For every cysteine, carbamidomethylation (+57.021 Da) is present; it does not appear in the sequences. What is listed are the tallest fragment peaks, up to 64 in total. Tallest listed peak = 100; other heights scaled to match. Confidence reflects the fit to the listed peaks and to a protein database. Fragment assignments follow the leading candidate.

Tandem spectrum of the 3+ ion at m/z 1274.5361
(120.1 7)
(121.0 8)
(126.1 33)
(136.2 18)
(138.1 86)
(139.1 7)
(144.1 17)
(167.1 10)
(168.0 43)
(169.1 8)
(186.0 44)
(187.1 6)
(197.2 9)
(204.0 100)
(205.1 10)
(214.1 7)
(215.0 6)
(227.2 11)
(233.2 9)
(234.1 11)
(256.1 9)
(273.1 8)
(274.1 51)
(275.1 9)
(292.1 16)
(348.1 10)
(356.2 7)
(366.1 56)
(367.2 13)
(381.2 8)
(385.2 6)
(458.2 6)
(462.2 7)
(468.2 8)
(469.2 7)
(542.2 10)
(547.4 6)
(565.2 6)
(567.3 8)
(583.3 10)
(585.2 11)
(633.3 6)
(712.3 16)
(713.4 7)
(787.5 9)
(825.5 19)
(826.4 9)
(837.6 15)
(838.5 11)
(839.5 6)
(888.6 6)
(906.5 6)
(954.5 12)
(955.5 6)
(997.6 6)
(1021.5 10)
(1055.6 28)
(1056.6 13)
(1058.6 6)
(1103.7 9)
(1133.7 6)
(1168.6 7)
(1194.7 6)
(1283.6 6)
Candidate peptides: unidentified
Observed mass: 3820.586 Da

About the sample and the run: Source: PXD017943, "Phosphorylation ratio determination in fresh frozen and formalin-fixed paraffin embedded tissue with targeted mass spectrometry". Sample species: Homo sapiens. Sample details: material: fresh frozen brain tissue; clinical group: normal brain. Recorded on Orbitrap Fusion Lumos. The fragment scans are low resolution (about ±0.5 m/z).